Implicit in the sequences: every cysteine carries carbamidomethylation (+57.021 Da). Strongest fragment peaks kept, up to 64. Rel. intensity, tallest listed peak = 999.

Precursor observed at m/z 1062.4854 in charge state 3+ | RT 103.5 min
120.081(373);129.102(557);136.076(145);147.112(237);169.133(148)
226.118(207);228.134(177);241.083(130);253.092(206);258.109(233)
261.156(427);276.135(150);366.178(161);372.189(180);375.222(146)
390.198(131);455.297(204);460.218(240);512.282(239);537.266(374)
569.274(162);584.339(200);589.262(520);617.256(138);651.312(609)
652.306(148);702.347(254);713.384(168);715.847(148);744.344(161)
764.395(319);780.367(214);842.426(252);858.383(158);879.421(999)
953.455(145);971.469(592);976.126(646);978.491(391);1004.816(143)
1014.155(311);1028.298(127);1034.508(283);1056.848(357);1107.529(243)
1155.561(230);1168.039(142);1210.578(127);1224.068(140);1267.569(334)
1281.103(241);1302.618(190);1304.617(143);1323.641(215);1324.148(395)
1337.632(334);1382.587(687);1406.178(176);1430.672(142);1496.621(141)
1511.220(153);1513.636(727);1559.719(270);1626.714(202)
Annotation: imm. F 120.081 | y1-H2O 129.102 | y1 147.112 | b2 228.134 | int QE 258.109 | y2 261.156 | int FQ 276.135 | y3-H2O 372.189 | y3 390.198 | b4 455.297 | int PSFQ 460.218 | y4 537.266 | b10-H2O 2+ 569.274 | b5 584.339 | int PSFQE 589.262 | y5 651.312 | int PSFQEI 702.347 | b6 713.384 | b12 2+ 715.847 | y6 764.395 | b13 2+ 780.367 | b7 842.426 | y7 879.421 | b8-H2O 953.455 | b8 971.469 | y8 978.491 | y9 1107.529 | b10 1155.561 | y10 1267.569 | b11 1302.618 | y11 1382.587 | b12 1430.672 | y12-NH3 1496.621 | y12 1513.636 | b13 1559.719 | y13 1626.714
Interpretation: INKVEEEEPSFQEIMDCEVDLNFENK (confidence 99%)
Modifications: only the fixed ones | Molecular formula: C136H209N33O51S2 | Calculated monoisotopic mass: 3184.4217 Da | Mass error: +4.0 ppm | Share of listed intensity explained: 66% | Backbone bonds with an ion: 22 of 25 | Residues the ladder does not order: I1-N2, K3-V4, P9-S10

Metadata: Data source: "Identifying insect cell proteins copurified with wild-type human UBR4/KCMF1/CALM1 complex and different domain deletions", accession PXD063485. This sample is of Trichoplusia ni origin. The sample: strain: High Five cells; material: purified recombinant human UBR4/KCMF1/CALM1 complex with copurified insect proteins; extract: HisTrap affinity and size-exclusion purification. Protein cleavage by trypsin. Recorded with HCD fragmentation (instrument: Orbitrap Exploris 480).